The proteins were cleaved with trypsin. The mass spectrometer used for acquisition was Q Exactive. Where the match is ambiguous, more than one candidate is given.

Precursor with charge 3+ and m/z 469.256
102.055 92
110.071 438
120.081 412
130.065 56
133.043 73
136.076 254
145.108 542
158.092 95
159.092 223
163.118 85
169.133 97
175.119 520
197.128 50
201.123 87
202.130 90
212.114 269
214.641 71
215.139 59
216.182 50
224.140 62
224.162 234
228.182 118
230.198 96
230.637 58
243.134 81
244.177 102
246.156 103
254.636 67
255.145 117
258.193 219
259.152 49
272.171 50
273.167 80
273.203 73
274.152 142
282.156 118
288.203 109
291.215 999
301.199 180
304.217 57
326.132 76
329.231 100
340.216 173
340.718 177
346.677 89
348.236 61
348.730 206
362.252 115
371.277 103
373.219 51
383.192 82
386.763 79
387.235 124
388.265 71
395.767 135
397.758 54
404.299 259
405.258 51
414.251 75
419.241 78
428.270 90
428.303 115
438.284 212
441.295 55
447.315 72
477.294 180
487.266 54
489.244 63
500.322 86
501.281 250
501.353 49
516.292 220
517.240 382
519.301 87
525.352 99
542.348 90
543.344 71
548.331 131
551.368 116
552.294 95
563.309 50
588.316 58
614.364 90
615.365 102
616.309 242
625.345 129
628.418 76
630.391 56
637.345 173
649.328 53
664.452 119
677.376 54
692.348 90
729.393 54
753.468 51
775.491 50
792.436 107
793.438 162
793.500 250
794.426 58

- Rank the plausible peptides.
  (itraq4)-ENEVLEAWK(itraq4)
Confidence in the match: almost certain

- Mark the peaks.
  immonium E 102.055
tag ion 145.108
immonium W 159.092
y2-17^2+ 230.637
a1 246.156
y1-18 273.203
b1 274.152
y1 291.215
y2 477.294
a3 489.244
y7-17^2+ 501.281
b3 517.240
y3 548.331
a4 588.316
b4 616.309
y4 677.376
b5 729.393

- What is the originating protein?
  Spectrin beta chain, non-erythrocytic 1 (Sptbn1, Q62261), residues 1886 to 1894.

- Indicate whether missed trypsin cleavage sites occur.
  None.

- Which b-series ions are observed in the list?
  b1, b3, b4 and b5.